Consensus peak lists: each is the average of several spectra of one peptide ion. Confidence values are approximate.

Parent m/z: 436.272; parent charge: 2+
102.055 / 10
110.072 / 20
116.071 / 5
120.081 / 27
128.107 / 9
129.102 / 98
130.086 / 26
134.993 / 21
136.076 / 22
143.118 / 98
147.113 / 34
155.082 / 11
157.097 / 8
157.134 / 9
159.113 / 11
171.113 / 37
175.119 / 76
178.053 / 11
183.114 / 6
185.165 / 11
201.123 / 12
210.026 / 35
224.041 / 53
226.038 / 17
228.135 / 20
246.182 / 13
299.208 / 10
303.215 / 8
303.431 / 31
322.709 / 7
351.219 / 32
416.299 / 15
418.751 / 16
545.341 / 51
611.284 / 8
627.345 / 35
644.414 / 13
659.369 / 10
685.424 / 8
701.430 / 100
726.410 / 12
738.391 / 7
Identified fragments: y1 +R at 175.12, y2 +K at 303.22, y3 +I at 416.30, y4 +E at 545.34, y5 +V at 644.41, y5²⁺ at 322.71, y6 +G at 701.43, y6²⁺ at 351.22, b2 +GL at 171.11, b3 +G at 228.14, a2 at 143.12, internal GV-CO at 129.10, internal GV at 157.10, Imm-E at 102.06
Rank 1: GLGVEIKR (99%)
PTMs: none
Formula: C38H70N12O11
Intensity explained: 54%
Protein match: DNA recombination protein RmuC (rmuC, P0AG71)
Taxon: Escherichia coli
Residues the ladder does not order: G1-L2

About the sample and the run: Sampled organism(s): Escherichia coli. Fragmented by HCD.